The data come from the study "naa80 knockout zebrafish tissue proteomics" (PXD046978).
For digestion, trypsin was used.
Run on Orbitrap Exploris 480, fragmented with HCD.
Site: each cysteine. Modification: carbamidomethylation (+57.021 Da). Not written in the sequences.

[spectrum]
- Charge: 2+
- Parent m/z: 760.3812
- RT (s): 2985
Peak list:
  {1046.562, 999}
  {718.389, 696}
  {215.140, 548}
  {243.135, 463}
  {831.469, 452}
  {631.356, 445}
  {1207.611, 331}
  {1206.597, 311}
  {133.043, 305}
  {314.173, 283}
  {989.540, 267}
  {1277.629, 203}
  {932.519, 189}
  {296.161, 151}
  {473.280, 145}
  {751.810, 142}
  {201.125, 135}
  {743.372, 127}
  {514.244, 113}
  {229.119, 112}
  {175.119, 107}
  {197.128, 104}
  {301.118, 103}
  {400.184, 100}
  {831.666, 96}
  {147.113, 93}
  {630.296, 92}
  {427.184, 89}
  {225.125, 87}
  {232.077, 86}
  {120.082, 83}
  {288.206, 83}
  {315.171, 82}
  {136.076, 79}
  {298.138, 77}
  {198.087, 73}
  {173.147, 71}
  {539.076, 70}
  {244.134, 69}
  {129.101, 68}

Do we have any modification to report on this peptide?
Modifications to report: none.

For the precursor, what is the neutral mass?
Neutral mass = 2 × (m/z − 1.00728) = 1518.748 Da.

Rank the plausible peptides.
ELACGGTLSGTGQIR (prob. 0.99)

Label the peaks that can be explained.
133.043 immonium C(cam)
175.119 y1
201.125 internal-LS
215.140 a2
225.125 b2-H2O
232.077 internal-AC
243.135 b2
288.206 y2
296.161 b3-H2O
314.173 b3
473.280 y4
631.356 y6
718.389 y7
831.469 y8
932.519 y9
989.540 y10
1046.562 y11
1206.597 y12
1207.611 y12+i
1277.629 y13

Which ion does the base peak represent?
The peak at m/z 1046.562 is assigned to y11, which represents the last 11 residues (GGTLSGTGQIR), charge 1+.